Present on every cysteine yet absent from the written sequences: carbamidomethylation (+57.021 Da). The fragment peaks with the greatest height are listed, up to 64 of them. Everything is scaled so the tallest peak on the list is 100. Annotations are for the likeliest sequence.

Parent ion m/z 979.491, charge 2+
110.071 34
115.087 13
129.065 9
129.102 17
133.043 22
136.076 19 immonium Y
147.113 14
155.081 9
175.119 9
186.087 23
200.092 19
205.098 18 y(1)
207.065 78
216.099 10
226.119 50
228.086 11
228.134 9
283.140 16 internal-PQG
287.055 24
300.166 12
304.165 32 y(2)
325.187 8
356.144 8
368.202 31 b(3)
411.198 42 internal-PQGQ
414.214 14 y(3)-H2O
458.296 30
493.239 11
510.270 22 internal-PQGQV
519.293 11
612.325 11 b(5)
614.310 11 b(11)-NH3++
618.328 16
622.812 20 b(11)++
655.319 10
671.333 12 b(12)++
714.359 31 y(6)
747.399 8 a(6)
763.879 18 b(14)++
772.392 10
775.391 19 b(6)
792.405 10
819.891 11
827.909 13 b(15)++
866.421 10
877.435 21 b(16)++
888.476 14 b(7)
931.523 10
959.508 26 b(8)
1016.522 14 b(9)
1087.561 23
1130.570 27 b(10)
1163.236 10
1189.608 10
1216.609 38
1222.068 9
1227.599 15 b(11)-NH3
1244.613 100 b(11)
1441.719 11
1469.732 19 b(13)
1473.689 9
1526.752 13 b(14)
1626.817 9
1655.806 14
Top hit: NPRPFYLAGNNPQGQVW
Estimated confidence: 99%
Not ruled out: nothing close
Mods: none | Molecular formula: C90H128N26O24 | Calculated mass: 1956.9595 Da | Intensity explained: 48% | Measured neutral mass: 1956.967 Da

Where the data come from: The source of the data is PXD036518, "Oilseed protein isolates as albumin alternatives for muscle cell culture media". Enzyme: trypsin. The mass spectrometer used was Orbitrap Exploris 480, with HCD as the fragmentation method.